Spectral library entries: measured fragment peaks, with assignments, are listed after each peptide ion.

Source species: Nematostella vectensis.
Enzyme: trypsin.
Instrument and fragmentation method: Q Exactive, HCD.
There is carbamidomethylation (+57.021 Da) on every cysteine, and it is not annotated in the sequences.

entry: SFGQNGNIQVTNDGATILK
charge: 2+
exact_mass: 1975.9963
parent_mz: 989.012
peak_mz: [136.077,138.055,147.113,155.138,178.054,183.149,186.089,203.105,207.114,210.025,217.480,218.430,235.108,243.134,260.199,298.101,371.194,436.736,437.217,455.611,474.332,510.183,583.021,584.023,585.020,602.388,802.353,805.375,818.378,916.453,932.507,945.491,953.460,971.477,1031.577,1142.600,1159.639,1259.615,1272.717,1557.803,1840.257]
I: [116,56,88,43,103,69,96,50,228,207,48,66,253,72,81,64,61,54,63,50,69,61,84,102,999,114,62,581,119,70,402,67,80,235,215,73,353,63,203,192,82]
ann: [null,null,"y1",null,null,null,"internal GQ",null,"a2",null,null,null,"b2",null,"y2",null,null,null,null,null,"y4",null,null,null,null,"y6",null,null,"b8",null,"y9","y18++",null,null,"y10","y11-NH3","y11",null,"y12",null,null]
Reliability: 99%